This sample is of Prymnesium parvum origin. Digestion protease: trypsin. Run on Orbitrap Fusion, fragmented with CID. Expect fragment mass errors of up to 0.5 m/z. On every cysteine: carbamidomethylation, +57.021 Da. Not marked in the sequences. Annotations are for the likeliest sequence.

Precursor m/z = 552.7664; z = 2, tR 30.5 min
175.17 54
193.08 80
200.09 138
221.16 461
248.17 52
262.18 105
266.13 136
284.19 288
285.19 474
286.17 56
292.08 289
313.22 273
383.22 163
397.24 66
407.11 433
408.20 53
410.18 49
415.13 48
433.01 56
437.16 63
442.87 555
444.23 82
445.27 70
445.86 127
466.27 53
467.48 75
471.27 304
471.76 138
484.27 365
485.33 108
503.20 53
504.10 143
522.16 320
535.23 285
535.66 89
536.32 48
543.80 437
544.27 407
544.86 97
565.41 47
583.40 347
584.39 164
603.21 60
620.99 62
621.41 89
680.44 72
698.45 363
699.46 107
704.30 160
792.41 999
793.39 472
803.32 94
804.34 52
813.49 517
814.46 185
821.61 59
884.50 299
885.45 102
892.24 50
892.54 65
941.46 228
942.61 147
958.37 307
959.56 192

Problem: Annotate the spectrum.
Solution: y2 = 284.19, y3 = 383.22, y4 = 484.27, y5 = 583.40, y6 = 698.45, y7 = 813.49, y8 = 884.50, y8²⁺ = 442.87, y9 = 941.46, y9²⁺ = 471.27, b2 = 221.16, b3 = 292.08, b4 = 407.11, b5 = 522.16, b9 = 958.37, y2-H2O = 266.13, y4-H2O = 466.27, y5-H2O = 565.41, y6-H2O = 680.44, b5-H2O = 504.10, b6-H2O = 603.21, b7-H2O = 704.30, b8-H2O = 803.32, a2 = 193.08, p-H2O²⁺ = 543.80, b4+i = 408.20, y4+i = 485.33, y5+i = 584.39, y6+i = 699.46, y7+i = 814.46, y8+i = 885.45, y9+i = 942.61, b9+i = 959.56

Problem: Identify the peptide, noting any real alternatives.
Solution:
* YGADDVTVHK (prob. 99%)

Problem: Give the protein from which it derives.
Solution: Glutathione reductase (AB1Y20_022870, A0AB34JC49), residues 400 to 409.